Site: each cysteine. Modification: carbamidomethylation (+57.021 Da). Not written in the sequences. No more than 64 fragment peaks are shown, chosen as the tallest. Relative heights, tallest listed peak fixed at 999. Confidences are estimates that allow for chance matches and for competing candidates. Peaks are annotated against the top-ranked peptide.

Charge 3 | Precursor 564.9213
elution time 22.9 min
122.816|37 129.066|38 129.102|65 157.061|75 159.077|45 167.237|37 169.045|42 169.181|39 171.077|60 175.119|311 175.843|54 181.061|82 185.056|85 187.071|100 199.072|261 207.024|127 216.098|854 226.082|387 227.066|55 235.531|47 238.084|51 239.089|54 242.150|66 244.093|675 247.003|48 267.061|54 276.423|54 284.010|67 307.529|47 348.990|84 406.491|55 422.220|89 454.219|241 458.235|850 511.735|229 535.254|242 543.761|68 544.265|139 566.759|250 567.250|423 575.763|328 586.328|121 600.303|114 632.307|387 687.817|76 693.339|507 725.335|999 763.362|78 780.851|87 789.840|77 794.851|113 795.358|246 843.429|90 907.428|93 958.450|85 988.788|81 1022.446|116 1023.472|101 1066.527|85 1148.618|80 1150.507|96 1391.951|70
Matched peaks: internal EG-CO 159.077, y1 175.119, internal EG 187.071, a2 216.098, b2-H2O 226.082, b2-NH3 227.066, internal IQ 242.150, b2 244.093, y8-CH4SO^2+ 422.220, y8^2+ 454.219, y4 458.235, y9^2+ 511.735, y10-CH4SO^2+ 543.761, y10-H2O^2+ 566.759, y10-NH3^2+ 567.250, y10^2+ 575.763, y5 586.328, y11-CH4SO^2+ 600.303, y11^2+ 632.307, y12-H2O^2+ 687.817, y13-CH4SO^2+ 693.339, y13^2+ 725.335, y14-H2O^2+ 780.851, y8-CH4SO 843.429, y8 907.428, y9 1022.446, y10 1150.507
Rank 1: NEGEIQDSSM(ox)KPADR
ID confidence: 99%
Other possibilities: none
Modifications: oxidation on M10
Error: -0.0 ppm
Bonds covered: 8 of 14
Source protein: Holliday junction recognition protein (HJURP, Q8NCD3)

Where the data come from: The origin of the sample is Homo sapiens. The digestion used trypsin. The technique used to fragment the peptides was HCD.